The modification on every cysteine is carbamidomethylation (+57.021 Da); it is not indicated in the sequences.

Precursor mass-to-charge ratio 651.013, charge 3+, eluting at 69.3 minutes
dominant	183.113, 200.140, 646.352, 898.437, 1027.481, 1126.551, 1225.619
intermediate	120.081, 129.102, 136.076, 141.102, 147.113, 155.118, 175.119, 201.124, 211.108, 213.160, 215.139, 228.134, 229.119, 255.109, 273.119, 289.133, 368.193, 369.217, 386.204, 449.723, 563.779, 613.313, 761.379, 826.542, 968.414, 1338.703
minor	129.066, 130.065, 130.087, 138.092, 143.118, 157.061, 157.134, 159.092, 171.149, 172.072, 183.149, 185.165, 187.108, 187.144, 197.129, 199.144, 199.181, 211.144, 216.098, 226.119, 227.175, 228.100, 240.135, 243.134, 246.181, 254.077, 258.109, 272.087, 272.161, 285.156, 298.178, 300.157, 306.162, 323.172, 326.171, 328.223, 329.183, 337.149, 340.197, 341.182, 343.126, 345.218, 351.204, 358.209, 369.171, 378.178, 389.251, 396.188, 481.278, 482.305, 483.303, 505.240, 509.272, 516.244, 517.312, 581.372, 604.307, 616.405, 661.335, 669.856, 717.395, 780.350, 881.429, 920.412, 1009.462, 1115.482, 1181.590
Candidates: {"NLGNTLIVVEHDEQTLR": "98%"}
Modified residues: none
Molecular formula: C83H139N25O29
Calculated mass: 1950.0171 Da
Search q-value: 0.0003
Protein: UvrABC system protein A (uvrA, Q73NZ0)
Species: Treponema denticola
Order not shown by the fragments: N1-L2, N4-L6, T15-L16
Peak annotations:
- int. VV-CO, 171.15
- int. GN, 172.07
- y1, 175.12
- int. IV-CO, 185.17
- int. TL-CO, 187.14
- int. TL-H2O, 197.13
- int. VV, 199.14
- int. LI-CO, 199.18
- a2, 200.14
- int. VE-CO, 201.12
- b2-NH3, 211.11
- int. IV, 213.16
- int. TL, 215.14
- int. NT, 216.10
- int. LI, 227.18
- b2, 228.13
- int. VE, 229.12
- int. GNT-H2O, 255.11
- int. EQ, 258.11
- int. GNT, 273.12
- b3, 285.16
- int. TLI, 328.22
- int. NTL, 329.18
- int. LGNT, 386.20
- y3, 389.25
- y7²⁺, 449.72
- y8-H2O²⁺, 505.24
- y4, 517.31
- y9²⁺, 563.78
- y10-H2O²⁺, 604.31
- y10²⁺, 613.31
- y5, 646.35
- y11²⁺, 669.86
- y12-H2O²⁺, 717.40
- y6, 761.38
- y7, 898.44
- y8-H2O, 1009.46
- y8, 1027.48
- y9, 1126.55
- y10, 1225.62
- y11, 1338.70
Likely co-fragmented peptide: WFGMTYPEDR, charge 2, m/z 651.29; its peaks: y4 516.24, y6 780.35, y8 968.41, y9 1115.48

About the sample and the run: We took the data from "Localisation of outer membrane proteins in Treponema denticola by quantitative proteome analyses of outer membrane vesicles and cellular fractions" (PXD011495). Taxonomy: Treponema denticola ATCC 35405. Experimental condition: strain: ATCC 35405. Digestion of the proteins employed trypsin. The instrument in this experiment was Q Exactive; ions were fragmented by HCD.